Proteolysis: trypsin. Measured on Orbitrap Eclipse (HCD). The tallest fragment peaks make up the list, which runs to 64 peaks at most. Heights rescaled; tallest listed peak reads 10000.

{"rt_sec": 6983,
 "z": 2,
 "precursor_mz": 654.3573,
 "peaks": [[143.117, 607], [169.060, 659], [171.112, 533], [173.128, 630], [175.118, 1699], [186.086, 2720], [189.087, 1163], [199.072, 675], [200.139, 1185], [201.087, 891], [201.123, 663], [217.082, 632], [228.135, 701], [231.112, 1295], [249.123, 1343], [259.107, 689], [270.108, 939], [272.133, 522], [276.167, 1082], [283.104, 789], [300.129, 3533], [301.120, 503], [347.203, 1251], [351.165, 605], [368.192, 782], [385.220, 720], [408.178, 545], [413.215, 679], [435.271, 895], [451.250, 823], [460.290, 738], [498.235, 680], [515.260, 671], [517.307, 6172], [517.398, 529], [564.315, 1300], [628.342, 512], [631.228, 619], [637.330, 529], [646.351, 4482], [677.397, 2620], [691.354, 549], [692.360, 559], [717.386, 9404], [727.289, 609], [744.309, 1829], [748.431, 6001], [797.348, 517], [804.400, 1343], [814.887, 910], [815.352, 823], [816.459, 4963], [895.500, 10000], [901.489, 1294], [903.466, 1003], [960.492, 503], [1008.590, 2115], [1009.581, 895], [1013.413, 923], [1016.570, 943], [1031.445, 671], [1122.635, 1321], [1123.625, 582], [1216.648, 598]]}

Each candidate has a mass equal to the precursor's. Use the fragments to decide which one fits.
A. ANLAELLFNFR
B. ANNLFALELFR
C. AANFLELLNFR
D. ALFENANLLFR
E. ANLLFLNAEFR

Answer: B
Matched b and y ions by option: 3 for A, 11 for B, 1 for C, 2 for D and 3 for E.

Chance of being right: 99%
Ions assigned: 895.500 is y7 | 748.431 is y6 | 300.129 is b3 | 186.086 is b2 | 677.397 is y5 | 1008.590 is y8 | 175.118 is y1 | 1122.635 is y9 | 564.315 is y4 | 435.271 is y3 | 283.104 is b3-NH3 | 385.220 is a4 | 413.215 is b4 | 169.060 is b2-NH3 | 272.133 is a3